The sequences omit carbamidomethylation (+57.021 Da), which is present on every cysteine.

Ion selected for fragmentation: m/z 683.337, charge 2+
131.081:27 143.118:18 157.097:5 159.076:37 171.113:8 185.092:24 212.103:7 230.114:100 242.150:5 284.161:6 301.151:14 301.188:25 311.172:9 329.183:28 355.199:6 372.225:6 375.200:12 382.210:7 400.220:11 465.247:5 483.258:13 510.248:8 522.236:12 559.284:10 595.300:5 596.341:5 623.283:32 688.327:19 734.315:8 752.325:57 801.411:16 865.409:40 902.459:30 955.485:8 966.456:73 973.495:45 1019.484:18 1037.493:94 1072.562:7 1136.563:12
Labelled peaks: 375.200 -> y3+ | 522.236 -> y4+ | 623.283 -> y5+ | 752.325 -> y6+ | 865.409 -> y7+ | 966.456 -> y8+ | 1037.493 -> y9+ | 1136.563 -> y10+ | 159.076 -> b2+ | 230.114 -> b3+ | 329.183 -> b4+ | 400.220 -> b5+ | 559.284 -> y5-CH4SO+ | 688.327 -> y6-CH4SO+ | 734.315 -> y6-H2O+ | 801.411 -> y7-CH4SO+ | 902.459 -> y8-CH4SO+ | 973.495 -> y9-CH4SO+ | 1019.484 -> y9-H2O+ | 510.248 -> y9-H2O++ | 1072.562 -> y10-CH4SO+ | 595.300 -> y11-H2O++ | 212.103 -> b3-H2O+ | 311.172 -> b4-H2O+ | 382.210 -> b5-H2O+ | 483.258 -> b6-H2O+ | 596.341 -> b7-H2O+ | 131.081 -> a2+ | 301.188 -> a4+ | 372.225 -> a5+ | 143.118 -> int(AV-CO) | 171.113 -> int(AV) | 242.150 -> int(AAV)
Match: SAAVATIETM(ox)NNK
Estimated confidence: very strong
Formula: C55H96N16O22S | Theoretical neutral mass: 1364.6606 Da | Bonds covered: 9 of 12 | Species: Pisum sativum | Order not fixed by the main ion series: S1-A2, N11-K13

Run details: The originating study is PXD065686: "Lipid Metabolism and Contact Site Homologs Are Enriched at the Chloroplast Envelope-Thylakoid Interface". Sample species: Lathyrus oleraceus. Proteins were subjected to digestion with trypsin. Instrument for these spectra: Orbitrap Eclipse.